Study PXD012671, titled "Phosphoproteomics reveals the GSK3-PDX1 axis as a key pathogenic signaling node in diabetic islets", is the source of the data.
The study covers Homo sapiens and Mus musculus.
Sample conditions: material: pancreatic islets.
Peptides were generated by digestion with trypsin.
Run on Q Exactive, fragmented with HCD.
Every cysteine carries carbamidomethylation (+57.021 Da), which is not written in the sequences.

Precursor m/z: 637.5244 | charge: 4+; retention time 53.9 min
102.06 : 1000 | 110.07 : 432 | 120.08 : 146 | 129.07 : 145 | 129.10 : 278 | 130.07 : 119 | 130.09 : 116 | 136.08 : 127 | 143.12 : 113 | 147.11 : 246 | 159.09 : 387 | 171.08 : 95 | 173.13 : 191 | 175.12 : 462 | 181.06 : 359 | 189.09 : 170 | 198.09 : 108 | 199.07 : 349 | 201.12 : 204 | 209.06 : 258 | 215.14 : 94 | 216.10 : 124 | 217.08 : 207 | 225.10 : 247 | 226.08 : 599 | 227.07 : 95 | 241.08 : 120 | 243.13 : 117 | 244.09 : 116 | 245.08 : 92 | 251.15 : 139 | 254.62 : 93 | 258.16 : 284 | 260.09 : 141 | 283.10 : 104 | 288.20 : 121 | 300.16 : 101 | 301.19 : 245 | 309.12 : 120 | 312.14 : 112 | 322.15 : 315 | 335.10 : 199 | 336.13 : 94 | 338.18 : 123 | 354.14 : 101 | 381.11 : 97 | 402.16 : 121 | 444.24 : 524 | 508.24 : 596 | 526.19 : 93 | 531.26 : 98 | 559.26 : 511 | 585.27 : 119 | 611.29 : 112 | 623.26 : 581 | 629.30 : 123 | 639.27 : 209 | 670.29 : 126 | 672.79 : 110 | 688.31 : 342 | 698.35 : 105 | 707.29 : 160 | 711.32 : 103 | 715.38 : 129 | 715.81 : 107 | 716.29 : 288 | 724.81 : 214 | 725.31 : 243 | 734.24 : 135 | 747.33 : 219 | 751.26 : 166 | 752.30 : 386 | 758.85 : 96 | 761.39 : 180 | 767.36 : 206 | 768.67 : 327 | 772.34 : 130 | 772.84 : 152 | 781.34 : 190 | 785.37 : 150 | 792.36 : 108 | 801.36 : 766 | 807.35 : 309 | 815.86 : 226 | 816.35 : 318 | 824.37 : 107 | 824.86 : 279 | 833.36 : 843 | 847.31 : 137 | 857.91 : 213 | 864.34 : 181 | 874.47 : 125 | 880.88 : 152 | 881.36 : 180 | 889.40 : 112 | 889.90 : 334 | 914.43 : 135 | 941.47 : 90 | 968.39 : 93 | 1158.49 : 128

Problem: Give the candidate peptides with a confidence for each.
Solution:
1. ENGDESHLPERDSLSEEDWM[Oxidation]R (firm, 99%)

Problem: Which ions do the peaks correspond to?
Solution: 102.06 -> a1, 110.07 -> immonium H, 159.09 -> immonium W, 173.13 -> internal SL-CO, 175.12 -> y1, 189.09 -> internal ES-CO, 199.07 -> internal ES-H2O, 201.12 -> internal SL, 216.10 -> a2, 217.08 -> internal ES, 225.10 -> internal SH, 226.08 -> b2-H2O, 227.07 -> b2-NH3, 244.09 -> b2, 245.08 -> internal DE, 251.15 -> internal HL, 254.62 -> y3²⁺, 258.16 -> y2-CH4SO, 283.10 -> b3-H2O, 312.14 -> y4²⁺, 322.15 -> y2, 336.13 -> internal ESH-H2O, 338.18 -> internal SHL, 354.14 -> internal ESH, 444.24 -> y3-CH4SO, 508.24 -> y3, 559.26 -> y4-CH4SO, 585.27 -> internal PERDS, 623.26 -> y4, 688.31 -> y5-CH4SO, 698.35 -> internal PERDSL, 711.32 -> y17³⁺, 724.81 -> b13-H2O²⁺, 725.31 -> b13-NH3²⁺, 751.26 -> b7-H2O, 752.30 -> y5, 768.67 -> y19³⁺, 801.36 -> y13-CH4SO²⁺, 824.37 -> y13-H2O²⁺, 824.86 -> b15-H2O²⁺, 833.36 -> y13²⁺, 857.91 -> y14-CH4SO²⁺, 864.34 -> b8-H2O, 889.90 -> y14²⁺, 968.39 -> y7